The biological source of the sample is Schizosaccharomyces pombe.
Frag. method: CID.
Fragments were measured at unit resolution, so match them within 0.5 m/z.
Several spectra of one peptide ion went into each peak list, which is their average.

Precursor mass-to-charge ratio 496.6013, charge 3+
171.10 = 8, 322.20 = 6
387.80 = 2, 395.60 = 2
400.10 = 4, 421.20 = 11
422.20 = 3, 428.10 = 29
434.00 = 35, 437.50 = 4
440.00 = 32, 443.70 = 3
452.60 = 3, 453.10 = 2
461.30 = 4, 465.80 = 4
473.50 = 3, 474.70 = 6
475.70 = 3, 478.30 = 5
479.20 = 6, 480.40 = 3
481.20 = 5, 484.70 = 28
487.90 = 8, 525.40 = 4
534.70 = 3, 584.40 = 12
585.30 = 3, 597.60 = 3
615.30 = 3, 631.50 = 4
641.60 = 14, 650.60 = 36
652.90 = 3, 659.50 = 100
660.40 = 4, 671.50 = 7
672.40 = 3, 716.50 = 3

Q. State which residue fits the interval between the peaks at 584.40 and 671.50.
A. The residue matching the gap of 87.10 is serine (S), residue mass 87.03.

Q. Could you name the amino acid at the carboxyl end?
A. Arginine (R)

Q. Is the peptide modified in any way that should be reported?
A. No, none.

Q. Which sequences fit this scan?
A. {"AVPIYATTSYVFR": "99%"}

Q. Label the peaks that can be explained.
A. 171.10 is b2, 322.20 is y2, 421.20 is y3, 422.20 is y3 isotope, 428.10 is y7-H2O^2, 584.40 is y4, 585.30 is y4 isotope, 615.30 is b6, 650.60 is y11-H2O^2, 659.50 is y11^2, 671.50 is y5, 672.40 is y5 isotope, 716.50 is b7

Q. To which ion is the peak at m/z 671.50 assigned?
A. The peak at m/z 671.50 comes from y5, that is, the last 5 residues (SYVFR), charge 1+.

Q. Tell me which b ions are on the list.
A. b2, b6 and b7.

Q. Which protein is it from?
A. Homocysteine synthase (met17, O13326), residues 27 to 39.

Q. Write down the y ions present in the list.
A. y2, y3, y4, y5 and y11.